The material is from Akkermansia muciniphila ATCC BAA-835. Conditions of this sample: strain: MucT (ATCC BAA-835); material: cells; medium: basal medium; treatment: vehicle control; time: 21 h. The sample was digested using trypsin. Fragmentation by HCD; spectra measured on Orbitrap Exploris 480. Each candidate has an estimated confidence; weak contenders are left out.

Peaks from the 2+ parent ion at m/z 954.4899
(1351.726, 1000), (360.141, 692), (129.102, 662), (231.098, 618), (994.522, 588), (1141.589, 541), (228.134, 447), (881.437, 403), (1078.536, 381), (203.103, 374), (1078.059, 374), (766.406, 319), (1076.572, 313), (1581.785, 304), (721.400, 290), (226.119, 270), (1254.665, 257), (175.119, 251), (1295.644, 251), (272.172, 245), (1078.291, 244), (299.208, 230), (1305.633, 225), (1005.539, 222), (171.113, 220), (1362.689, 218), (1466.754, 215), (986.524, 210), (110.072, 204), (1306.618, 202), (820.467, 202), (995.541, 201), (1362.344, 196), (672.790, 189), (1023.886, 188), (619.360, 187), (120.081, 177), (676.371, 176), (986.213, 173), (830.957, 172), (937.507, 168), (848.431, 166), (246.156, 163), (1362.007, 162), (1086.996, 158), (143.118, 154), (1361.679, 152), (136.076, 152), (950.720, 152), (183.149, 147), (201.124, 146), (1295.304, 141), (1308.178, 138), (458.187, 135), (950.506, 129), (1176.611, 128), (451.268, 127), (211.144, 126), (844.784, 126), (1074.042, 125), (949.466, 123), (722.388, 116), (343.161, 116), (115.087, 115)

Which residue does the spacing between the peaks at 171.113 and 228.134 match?
For a gap of 57.021, the match is glycine (G), with residue mass 57.021.

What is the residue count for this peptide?
The peptide has 17 residues.

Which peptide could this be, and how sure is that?
VAGVDDPLFLDSLDIYR
Conf.: 99%

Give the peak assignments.
mz,ion
120.081,imm. F
136.076,imm. Y
143.118,a2
171.113,b2
175.119,y1
228.134,b3
343.161,int AGVD
451.268,y3
676.371,y11 2+
766.406,y6
881.437,y7
994.522,y8
1141.589,y9
1254.665,y10
1351.726,y11
1466.754,y12
1581.785,y13

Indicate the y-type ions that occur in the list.
y1, y3, y6, y7, y8, y9, y10, y11, y12 and y13.